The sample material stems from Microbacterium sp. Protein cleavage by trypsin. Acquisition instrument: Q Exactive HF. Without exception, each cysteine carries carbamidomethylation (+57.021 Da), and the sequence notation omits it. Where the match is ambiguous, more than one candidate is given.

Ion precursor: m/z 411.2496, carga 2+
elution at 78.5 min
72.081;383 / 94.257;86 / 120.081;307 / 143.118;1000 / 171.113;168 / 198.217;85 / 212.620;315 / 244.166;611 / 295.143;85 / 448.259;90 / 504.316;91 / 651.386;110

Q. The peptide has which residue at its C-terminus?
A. Lysine, K.

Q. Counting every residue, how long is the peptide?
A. The peptide has 7 residues.

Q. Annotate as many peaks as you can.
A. y2 = 244.17; y4 = 504.32; y5 = 651.39; b2 = 171.11; a2 = 143.12; FF internal = 295.14; imm. V = 72.08; imm. F = 120.08

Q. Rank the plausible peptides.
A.
1. AVFFLPK - very strong

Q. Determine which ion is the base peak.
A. For m/z 143.118, the assignment is a2: the first 2 residues (AV), charge 1+, minus CO.

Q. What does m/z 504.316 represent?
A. That's y4 at m/z 504.316, in other words the last 4 residues (FLPK), charge 1+.

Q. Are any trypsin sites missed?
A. No.

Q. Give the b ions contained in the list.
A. b2.